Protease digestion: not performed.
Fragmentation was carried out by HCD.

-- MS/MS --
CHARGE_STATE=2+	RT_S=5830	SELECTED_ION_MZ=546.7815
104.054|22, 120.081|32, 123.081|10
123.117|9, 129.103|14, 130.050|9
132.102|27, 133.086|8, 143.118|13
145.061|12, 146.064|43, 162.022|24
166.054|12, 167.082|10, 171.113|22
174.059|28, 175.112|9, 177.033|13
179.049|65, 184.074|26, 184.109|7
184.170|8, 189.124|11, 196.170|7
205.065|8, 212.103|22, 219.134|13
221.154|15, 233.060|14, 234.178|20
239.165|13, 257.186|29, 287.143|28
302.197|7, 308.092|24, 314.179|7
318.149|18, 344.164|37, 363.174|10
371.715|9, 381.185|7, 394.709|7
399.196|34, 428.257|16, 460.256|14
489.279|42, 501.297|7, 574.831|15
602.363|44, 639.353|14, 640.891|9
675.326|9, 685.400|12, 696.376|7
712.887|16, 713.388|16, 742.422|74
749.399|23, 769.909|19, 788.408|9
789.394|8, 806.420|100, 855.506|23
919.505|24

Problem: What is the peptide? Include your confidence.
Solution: (+42.01)-MLGM(+15.99)IRNSL, 0.99

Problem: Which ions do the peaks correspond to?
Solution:
| m/z | ion |
|---|---|
| 132.102 | y1 |
| 219.134 | y2 |
| 489.279 | y4 |
| 602.363 | y5 |
| 749.399 | y6 |
| 806.420 | y7 |
| 919.505 | y8 |
| 460.256 | y8²⁺ |
| 174.059 | b1 |
| 287.143 | b2 |
| 344.164 | b3 |
| 685.400 | y6-CH4SO |
| 742.422 | y7-CH4SO |
| 788.408 | y7-H2O |
| 789.394 | y7-NH3 |
| 394.709 | y7-H2O²⁺ |
| 855.506 | y8-CH4SO |
| 428.257 | y8-CH4SO²⁺ |
| 146.064 | a1 |
| 318.149 | int(LGM(+15.99)) |
| 104.054 | Imm-M |

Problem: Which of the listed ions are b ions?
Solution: b1, b2 and b3.

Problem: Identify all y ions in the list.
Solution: y1, y2, y4, y5, y6, y7 and y8.